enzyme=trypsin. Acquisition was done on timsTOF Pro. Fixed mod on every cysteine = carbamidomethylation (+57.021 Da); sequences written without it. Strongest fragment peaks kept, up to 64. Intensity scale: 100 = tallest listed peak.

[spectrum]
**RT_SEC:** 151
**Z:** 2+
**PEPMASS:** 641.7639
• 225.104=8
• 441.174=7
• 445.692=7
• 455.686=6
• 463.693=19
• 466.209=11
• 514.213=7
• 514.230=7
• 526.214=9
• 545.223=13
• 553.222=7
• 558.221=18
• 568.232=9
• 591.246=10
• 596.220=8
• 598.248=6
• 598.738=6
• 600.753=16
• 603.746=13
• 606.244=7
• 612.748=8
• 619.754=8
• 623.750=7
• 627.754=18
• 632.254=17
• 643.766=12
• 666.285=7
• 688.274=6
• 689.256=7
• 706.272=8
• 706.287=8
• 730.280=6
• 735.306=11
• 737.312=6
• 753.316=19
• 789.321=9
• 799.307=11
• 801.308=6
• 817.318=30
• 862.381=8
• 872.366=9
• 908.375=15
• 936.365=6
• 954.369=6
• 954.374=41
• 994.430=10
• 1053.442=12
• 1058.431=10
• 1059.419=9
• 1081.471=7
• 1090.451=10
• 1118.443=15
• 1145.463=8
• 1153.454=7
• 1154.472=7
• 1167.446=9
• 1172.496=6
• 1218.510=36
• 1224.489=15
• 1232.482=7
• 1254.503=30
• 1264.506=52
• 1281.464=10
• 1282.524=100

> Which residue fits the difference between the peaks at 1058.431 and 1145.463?
The gap comes to 87.032. The residue that fits is serine (S), residue mass 87.032.

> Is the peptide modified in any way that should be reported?
Yes (oxidation on M6).

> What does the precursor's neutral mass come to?
1281.513 Da, the result of (m/z minus 1.00728) times 2.

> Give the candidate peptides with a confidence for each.
HSSETM[+15.9949]QHYF [99%]

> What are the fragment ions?
441.17 = b4, 466.21 = y3, 689.26 = b6, 753.32 = b7-CH4SO, 789.32 = a7, 799.31 = b7-H2O, 817.32 = b7, 936.37 = b8-H2O, 954.37 = y7-NH3, 954.37 = b8, 994.43 = y8-CH4SO, 1053.44 = b9-CH4SO, 1058.43 = y8, 1145.46 = y9, 1282.52 = precursor